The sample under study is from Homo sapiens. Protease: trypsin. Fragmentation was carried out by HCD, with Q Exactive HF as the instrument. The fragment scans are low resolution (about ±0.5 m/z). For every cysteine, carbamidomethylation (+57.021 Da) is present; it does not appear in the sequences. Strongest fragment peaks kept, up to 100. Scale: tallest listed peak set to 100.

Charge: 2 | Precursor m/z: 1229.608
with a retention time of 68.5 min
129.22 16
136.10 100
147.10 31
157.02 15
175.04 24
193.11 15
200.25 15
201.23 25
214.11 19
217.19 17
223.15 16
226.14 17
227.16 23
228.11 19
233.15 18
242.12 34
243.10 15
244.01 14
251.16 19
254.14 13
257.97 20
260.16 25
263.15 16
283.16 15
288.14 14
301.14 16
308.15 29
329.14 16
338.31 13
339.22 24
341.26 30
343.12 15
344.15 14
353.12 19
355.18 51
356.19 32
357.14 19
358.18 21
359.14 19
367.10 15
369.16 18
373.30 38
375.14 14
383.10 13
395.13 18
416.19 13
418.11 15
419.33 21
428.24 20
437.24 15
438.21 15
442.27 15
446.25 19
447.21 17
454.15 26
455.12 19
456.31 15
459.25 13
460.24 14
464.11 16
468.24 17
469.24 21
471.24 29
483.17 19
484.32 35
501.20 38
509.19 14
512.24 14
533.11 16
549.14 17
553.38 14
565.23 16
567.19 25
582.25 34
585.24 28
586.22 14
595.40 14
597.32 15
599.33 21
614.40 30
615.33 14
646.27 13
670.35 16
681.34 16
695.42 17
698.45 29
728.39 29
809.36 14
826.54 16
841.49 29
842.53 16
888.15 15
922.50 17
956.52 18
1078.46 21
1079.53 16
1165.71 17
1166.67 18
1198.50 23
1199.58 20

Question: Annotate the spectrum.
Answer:
147.10 → y1+
260.16 → y2+
373.30 → y3+
501.20 → y4+
614.40 → y5+
728.39 → y6+
841.49 → y7+
956.52 → y8+
1198.50 → y10+
251.16 → b2+
242.12 → y2-H2O+
355.18 → y3-H2O+
484.32 → y4-NH3+
597.32 → y5-NH3+
233.15 → b2-H2O+
464.11 → b5-H2O+
223.15 → a2+
454.15 → a5+
615.33 → y5+ isotope
842.53 → y7+ isotope
1199.58 → y10+ isotope

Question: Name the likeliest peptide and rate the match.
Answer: YSSSGYSSAEQINQDLNIQLLK (almost certain)

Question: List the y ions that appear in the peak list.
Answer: y1, y2, y3, y4, y5, y6, y7, y8 and y10.

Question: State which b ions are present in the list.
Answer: b2.

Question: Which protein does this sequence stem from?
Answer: Protein FAM219A (FAM219A, Q8IW50), residues 124 to 145.

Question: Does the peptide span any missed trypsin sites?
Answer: No missed sites.